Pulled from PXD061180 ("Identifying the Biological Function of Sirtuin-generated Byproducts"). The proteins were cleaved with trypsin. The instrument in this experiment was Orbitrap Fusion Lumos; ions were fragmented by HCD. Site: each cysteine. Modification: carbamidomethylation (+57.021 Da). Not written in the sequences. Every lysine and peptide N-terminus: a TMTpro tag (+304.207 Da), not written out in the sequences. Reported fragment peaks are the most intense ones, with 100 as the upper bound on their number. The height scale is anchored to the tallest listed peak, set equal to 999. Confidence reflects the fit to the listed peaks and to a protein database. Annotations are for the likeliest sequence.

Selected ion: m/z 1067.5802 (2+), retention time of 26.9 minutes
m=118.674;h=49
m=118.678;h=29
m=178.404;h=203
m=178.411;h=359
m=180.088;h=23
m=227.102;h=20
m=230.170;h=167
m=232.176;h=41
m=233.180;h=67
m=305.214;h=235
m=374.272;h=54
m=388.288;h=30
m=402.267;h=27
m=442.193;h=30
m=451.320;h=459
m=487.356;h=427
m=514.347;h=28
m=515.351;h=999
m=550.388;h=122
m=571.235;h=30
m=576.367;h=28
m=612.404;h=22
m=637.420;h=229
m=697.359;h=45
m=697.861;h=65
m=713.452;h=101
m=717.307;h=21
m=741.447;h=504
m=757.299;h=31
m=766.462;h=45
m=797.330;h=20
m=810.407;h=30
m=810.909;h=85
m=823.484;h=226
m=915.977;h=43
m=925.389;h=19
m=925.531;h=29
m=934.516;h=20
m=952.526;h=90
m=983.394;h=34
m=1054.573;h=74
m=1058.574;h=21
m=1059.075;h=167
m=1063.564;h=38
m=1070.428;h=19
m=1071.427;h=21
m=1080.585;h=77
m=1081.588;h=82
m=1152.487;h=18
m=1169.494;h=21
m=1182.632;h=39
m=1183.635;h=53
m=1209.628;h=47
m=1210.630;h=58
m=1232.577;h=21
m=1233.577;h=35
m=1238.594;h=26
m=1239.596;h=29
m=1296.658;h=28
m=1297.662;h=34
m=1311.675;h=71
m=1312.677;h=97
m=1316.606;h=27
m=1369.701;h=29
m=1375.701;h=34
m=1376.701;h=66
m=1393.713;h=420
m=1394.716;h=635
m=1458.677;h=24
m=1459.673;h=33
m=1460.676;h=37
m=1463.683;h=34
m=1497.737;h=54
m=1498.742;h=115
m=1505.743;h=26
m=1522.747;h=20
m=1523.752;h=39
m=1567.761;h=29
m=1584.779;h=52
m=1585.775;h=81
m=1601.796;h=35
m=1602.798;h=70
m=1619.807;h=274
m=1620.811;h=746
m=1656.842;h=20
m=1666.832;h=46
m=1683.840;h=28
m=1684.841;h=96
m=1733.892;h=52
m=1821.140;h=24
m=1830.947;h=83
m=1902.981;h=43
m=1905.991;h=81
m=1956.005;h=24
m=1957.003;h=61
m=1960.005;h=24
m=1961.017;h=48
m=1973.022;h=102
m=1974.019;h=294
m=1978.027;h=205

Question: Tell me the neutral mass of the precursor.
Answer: It is 2133.146 Da, since (m/z − 1.00728) × 2 gives that value.

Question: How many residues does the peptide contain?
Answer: Residue count: 14.

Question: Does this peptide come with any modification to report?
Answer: None.

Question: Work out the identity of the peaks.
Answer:
  451.320 y1
  550.388 y2
  637.420 y3
  766.462 y4
  823.484 y5
  952.526 y6
  1080.585 y7
  1209.628 y8
  1296.658 y9
  1393.713 y10
  697.359 y10^2
  1522.747 y11
  1619.807 y12
  810.407 y12^2
  402.267 b1
  515.351 b2
  612.404 b3
  741.447 b4
  925.531 b6
  1054.573 b7
  1182.632 b8
  1311.675 b9
  1497.737 b11
  1584.779 b12
  1683.840 b13
  934.516 y6-H2O
  1063.564 y7-NH3
  1375.701 y10-H2O
  1601.796 y12-H2O
  374.272 a1
  487.356 a2
  713.452 a4
  1058.574 parent-H2O^2
  1059.075 parent-NH3^2
  227.102 internal PE
  442.193 internal PSEQ
  571.235 internal PSEQE
  305.214 cleaved tag
  697.861 y10^2 isotope
  1081.588 y7 isotope
  1183.635 b8 isotope
  1210.630 y8 isotope
  1297.662 y9 isotope
  1312.677 b9 isotope
  1394.716 y10 isotope
  1585.775 b12 isotope

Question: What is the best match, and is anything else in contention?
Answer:
  PLPEPSEQEGESVK, 0.99

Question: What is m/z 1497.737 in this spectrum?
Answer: The ion b11 accounts for m/z 1497.737: the first 11 residues (PLPEPSEQEGE), charge 1+.

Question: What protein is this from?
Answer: FLYWCH-type zinc finger-containing protein 1 (FLYWCH1, Q4VC44), residues 2 to 15 (not unique: other genes encoding it, 1).